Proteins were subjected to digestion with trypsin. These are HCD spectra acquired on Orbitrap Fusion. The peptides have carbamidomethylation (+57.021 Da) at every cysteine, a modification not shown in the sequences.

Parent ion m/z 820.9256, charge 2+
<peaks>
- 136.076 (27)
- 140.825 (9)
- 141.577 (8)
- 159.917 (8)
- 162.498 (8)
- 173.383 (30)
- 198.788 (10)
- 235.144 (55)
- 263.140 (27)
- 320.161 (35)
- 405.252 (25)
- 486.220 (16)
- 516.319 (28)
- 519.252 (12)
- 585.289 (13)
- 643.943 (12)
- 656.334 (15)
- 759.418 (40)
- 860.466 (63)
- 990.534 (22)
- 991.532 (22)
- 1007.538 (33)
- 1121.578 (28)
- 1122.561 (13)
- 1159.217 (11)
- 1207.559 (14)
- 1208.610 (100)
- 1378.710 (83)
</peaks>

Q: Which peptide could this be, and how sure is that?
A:
1. YVGLSNFTGWQLQK (99%)

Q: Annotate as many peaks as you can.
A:
y4: 516.319
y6: 759.418
y7: 860.466
y8: 1007.538
y9: 1121.578
y10: 1208.610
y12: 1378.710
b2: 263.140
b3: 320.161
a2: 235.144
Imm-Y: 136.076

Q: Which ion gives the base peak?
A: m/z 1208.610 corresponds to y10, i.e. the last 10 residues (SNFTGWQLQK), charge 1+.